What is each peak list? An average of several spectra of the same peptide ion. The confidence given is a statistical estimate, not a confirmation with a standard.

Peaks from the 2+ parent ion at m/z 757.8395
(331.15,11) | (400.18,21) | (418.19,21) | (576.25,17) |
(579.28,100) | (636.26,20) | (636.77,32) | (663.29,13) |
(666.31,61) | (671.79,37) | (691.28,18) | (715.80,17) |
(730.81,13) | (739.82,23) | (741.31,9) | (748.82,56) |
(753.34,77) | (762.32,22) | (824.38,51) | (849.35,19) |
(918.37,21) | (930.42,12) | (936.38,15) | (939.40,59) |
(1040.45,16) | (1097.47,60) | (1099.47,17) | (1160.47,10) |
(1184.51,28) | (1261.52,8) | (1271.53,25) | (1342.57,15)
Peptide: TAASSGTDASSPGYSR
Certainty: high, 99%
Modifications: none | Monoisotopic mass: 1513.6645 Da | Explained intensity: 85% | Bonds covered: 10 of 15 | Order not shown by the fragments: T1-A2, P12-R16
Peak annotations:
(331.15,11) [b4] | (400.18,21) [b5-H2O] | (418.19,21) [b5] | (576.25,17) [b7] |
(579.28,100) [y5] | (636.26,20) [y13^2] | (636.77,32) [unknown] | (663.29,13) [a8] |
(666.31,61) [y6] | (671.79,37) [y14^2] | (691.28,18) [b8] | (715.80,17) [unknown] |
(730.81,13) [unknown] | (739.82,23) [unknown] | (741.31,9) [unknown] | (748.82,56) [precursor-H2O^2] |
(753.34,77) [y7] | (762.32,22) [b9] | (824.38,51) [y8] | (849.35,19) [b10] |
(918.37,21) [b11-H2O] | (930.42,12) [unknown] | (936.38,15) [b11] | (939.40,59) [y9] |
(1040.45,16) [y10] | (1097.47,60) [y11] | (1099.47,17) [unknown] | (1160.47,10) [unknown] |
(1184.51,28) [y12] | (1261.52,8) [unknown] | (1271.53,25) [y13] | (1342.57,15) [y14]

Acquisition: This sample is of Zea mays origin. Fragmentation type: CID.